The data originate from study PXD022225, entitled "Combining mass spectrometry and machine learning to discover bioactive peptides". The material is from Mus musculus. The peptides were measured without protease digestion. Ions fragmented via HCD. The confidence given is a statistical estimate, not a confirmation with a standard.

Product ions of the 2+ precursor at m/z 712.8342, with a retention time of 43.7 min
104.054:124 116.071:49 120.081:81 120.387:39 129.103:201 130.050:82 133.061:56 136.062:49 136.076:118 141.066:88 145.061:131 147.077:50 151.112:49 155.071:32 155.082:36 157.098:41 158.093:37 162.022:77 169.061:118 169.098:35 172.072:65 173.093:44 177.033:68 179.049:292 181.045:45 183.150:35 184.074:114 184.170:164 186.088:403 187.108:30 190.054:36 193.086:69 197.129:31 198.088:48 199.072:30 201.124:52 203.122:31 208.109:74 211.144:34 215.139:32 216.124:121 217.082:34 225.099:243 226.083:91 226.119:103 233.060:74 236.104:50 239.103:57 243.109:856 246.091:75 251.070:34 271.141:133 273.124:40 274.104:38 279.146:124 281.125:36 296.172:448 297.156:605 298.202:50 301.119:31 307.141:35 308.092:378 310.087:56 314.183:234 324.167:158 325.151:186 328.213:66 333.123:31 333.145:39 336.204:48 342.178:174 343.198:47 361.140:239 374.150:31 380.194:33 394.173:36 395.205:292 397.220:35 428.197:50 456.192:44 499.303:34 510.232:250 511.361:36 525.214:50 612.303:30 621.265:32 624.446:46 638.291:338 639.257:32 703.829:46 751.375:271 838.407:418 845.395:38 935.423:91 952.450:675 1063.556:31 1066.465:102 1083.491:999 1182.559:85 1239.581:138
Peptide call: ANGVMNSLQDRYG, 99%
Calculated monoisotopic mass: 1423.6514 Da; Share of listed intensity explained: 58%; Cleavages seen: 10 of 12; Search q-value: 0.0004; Species: Mus musculus; Order taken from the database: A1-N2, Y12-G13
Interpreted peaks: 1083.491 -> y9; 243.109 -> b3; 952.450 -> y8; 838.407 -> y7; 186.088 -> b2; 638.291 -> y5; 395.205 -> y3; 751.375 -> y6; 510.232 -> y4; 225.099 -> b3-H2O; 314.183 -> a4; 129.103 -> GV-CO internal; 325.151 -> b4-NH3; 342.178 -> b4; 324.167 -> b4-H2O; 1239.581 -> y11; 271.141 -> NGV internal; 104.054 -> M immonium; 136.076 -> Y immonium; 169.061 -> b2-NH3; 1066.465 -> y9-NH3; 226.083 -> b3-NH3; 935.423 -> y8-NH3; 1182.559 -> y10; 246.091 -> MN internal; 172.072 -> NG internal; 239.103 -> y2; 201.124 -> SL internal; 703.829 -> p-H2O++; 456.192 -> b5-NH3; 157.098 -> GV internal; 158.093 -> a2; 621.265 -> y5-NH3; 333.123 -> MNS internal